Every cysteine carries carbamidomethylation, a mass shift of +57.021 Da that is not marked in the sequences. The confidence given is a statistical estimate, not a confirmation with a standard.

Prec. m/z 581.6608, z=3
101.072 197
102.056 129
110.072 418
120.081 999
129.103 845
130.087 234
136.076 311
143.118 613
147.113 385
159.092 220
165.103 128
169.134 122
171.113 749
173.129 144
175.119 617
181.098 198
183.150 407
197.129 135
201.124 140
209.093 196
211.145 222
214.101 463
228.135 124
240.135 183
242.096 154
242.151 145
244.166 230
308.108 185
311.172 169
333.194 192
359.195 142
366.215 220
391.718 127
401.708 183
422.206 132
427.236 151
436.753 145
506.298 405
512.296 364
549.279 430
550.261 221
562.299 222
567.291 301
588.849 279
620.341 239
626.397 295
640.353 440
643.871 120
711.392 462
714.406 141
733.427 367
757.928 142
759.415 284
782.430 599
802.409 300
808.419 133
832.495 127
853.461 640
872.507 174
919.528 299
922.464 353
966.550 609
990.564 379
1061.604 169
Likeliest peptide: QPVNQPILAAAQSLHR (99%)
Mods: none | Formula: C76H127N25O22 | Bonds covered: 8 of 15 | Source protein: Vinculin (VCL, P18206) | Protein positions: 960-975 | Order taken from the database: Q1-Q5, P6-I7, S13-H15
Assignments: a1 (101.072), Imm-H (110.072), y1 (175.119), b2-NH3 (209.093), internal PVN (311.172), y7++ (391.718), b4-NH3 (422.206), y8++ (427.236), y4 (512.296), b5-H2O (549.279), b5-NH3 (550.261), b5 (567.291), y11++ (588.849), y5 (640.353), y12-H2O++ (643.871), y6 (711.392), b7-H2O (759.415), y7 (782.430), y8 (853.461), b8-H2O (872.507), y9 (966.550)

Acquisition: Material from Homo sapiens was analysed. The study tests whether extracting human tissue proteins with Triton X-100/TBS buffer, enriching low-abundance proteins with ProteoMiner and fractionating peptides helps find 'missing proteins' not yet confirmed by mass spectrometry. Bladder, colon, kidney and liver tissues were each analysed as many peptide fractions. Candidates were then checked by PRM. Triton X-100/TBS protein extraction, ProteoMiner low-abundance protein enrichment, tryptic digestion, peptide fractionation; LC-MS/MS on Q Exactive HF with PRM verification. Recorded for this sample: material: kidney tissue; method: LC-MS/MS, Q Exactive HF. Acquired with HCD fragmentation.